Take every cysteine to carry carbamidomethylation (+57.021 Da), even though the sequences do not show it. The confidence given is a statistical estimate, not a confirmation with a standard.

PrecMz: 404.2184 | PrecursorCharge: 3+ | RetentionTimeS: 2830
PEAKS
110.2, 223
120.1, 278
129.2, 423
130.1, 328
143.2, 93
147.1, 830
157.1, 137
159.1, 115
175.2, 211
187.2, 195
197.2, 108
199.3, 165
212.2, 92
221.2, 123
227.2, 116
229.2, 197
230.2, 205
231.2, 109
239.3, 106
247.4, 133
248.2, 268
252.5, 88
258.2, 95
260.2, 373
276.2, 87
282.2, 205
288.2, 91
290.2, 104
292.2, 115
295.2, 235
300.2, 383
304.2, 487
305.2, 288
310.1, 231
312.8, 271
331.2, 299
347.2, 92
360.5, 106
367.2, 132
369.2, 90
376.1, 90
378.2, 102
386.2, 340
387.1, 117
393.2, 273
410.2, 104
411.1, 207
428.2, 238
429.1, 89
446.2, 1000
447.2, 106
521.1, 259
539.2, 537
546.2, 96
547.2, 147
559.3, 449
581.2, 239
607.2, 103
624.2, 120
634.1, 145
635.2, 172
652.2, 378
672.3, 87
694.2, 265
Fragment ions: 147.1 -> y1 | 260.2 -> y2 | 331.2 -> y3 | 446.2 -> y4 | 559.3 -> y5 | 672.3 -> y6 | 310.1 -> b3 | 411.1 -> b4 | 539.2 -> b5 | 652.2 -> b6 | 428.2 -> y4-H2O | 429.1 -> y4-H2O+i | 447.2 -> y4+i
Candidate: GDHTQLIDAIK (0.99)
Mods: none | Elemental formula: C52H87N15O18 | Calculated monoisotopic mass: 1209.6354 Da | Cleavages seen: 8 of 10 | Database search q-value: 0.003 | Order not shown by the fragments: G1-H3

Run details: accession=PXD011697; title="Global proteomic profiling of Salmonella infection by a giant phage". Sample source (organism): Salmonella phage SPN3US. The sample: material: cells; medium: M9CA medium with glucose. Proteolytic enzyme: trypsin. The experiment used Orbitrap Fusion Lumos as its mass spectrometer. Fragments were measured at unit resolution, so match them within 0.5 m/z.